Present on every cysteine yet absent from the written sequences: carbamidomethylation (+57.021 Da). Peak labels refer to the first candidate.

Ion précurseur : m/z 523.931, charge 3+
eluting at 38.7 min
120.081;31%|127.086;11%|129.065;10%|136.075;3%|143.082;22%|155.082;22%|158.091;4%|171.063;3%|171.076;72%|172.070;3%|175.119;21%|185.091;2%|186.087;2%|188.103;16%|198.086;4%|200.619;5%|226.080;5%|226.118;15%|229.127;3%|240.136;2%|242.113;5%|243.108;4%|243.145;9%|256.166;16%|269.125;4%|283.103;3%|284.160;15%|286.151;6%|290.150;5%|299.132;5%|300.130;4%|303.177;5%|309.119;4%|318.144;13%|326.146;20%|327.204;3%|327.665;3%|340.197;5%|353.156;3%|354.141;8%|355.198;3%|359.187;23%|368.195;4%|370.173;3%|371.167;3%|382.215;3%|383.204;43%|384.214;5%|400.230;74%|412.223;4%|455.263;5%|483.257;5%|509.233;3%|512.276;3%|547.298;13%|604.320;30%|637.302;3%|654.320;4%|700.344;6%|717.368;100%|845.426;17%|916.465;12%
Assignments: 175.119 [y1 +R]; 303.177 [y3 +GA]; 400.230 [y4 +P]; 200.619 [y4^2]; 547.298 [y5 +F]; 604.320 [y6 +G]; 717.368 [y7 +P[+15.9949]]; 359.187 [y7^2]; 845.426 [y9 +GA]; 916.465 [y10 +A]; 129.065 [b2 +GA]; 243.108 [b3 +N]; 300.130 [b4 +G]; 371.167 [b5 +A]; 654.320 [b8 +P[+15.9949]GI]; 158.091 [y1-NH3]; 229.127 [y2-NH3]; 286.151 [y3-NH3]; 383.204 [y4-NH3]; 700.344 [y7-NH3]; 226.080 [b3-NH3]; 283.103 [b4-NH3]; 353.156 [b5-H2O]; 354.141 [b5-NH3]; 127.086 [int. PG-CO]; 143.082 [int. P[+15.9949]G-CO]; 155.082 [int. PG]; 171.076 [int. P[+15.9949]G]; 172.070 [int. NG]; 185.091 [int. AP[+15.9949]]; 186.087 [int. AN]; 226.118 [int. PGA]; 242.113 [int. GAP[+15.9949]]; 284.160 [int. P[+15.9949]GI]; 318.144 [int. P[+15.9949]GF]; 355.198 [int. AP[+15.9949]GI]; 483.257 [int. P[+15.9949]GIAGA]; 120.081 [imm(F)]
Hits: {"GANGAP[+15.9949]GIAGAP[+15.9949]GFPGAR": 0.70}
Precursor neutral mass: 1568.771 Da

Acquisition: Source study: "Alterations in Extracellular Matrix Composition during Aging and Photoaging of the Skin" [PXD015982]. Sample organism: Homo sapiens. Cryo-milled skin was extracted step-wise into a cellular fraction (NaCl/CHAPS), a soluble ECM fraction (chaotrope) and an insoluble ECM fraction (CNBr digest). Each fraction was digested by FASP with trypsin and analysed by nanoLC C18 120-min gradient on an LTQ Orbitrap Velos with top-20 CID. Proteolysis was carried out with trypsin. Source instrument: LTQ Orbitrap Velos.